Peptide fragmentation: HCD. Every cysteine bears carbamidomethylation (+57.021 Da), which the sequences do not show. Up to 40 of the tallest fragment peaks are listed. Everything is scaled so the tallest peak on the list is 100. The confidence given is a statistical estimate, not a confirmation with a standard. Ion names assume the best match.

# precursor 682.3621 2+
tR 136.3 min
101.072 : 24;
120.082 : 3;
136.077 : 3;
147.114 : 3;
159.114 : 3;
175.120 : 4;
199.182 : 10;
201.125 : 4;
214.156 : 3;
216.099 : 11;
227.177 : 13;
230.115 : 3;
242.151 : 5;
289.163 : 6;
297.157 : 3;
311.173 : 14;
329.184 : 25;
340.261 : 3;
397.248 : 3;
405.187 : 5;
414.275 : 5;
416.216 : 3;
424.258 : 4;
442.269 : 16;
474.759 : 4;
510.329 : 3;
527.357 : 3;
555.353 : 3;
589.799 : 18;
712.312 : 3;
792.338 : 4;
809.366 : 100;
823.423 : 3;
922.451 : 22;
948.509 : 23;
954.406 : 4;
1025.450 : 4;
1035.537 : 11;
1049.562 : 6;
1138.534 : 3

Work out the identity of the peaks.
175.120 y1; 289.163 y2; 712.312 y5; 809.366 y6; 405.187 y6^2; 922.451 y7; 1035.537 y8; 201.125 b2; 329.184 b3; 442.269 b4; 555.353 b5; 792.338 y6-17; 311.173 b3-18; 424.258 b4-18; 414.275 a4; 527.357 a5; 199.182 int LL-28; 214.156 int QL-28; 216.099 int SQ; 227.177 int LL; 242.151 int QL; 101.072 Q immonium; 136.077 Y immonium

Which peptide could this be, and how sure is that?
LSQLLPYMENR, probability 99%

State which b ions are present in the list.
b2, b3, b4 and b5.

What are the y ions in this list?
y1, y2, y5, y6, y7 and y8.

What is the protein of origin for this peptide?
Dehydrogenase/reductase SDR family member 2, mitochondrial (DHRS2, Q13268), residues 153 to 163.

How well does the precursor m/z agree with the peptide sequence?
The error is +9.6 ppm, given a calculated m/z of 682.3556.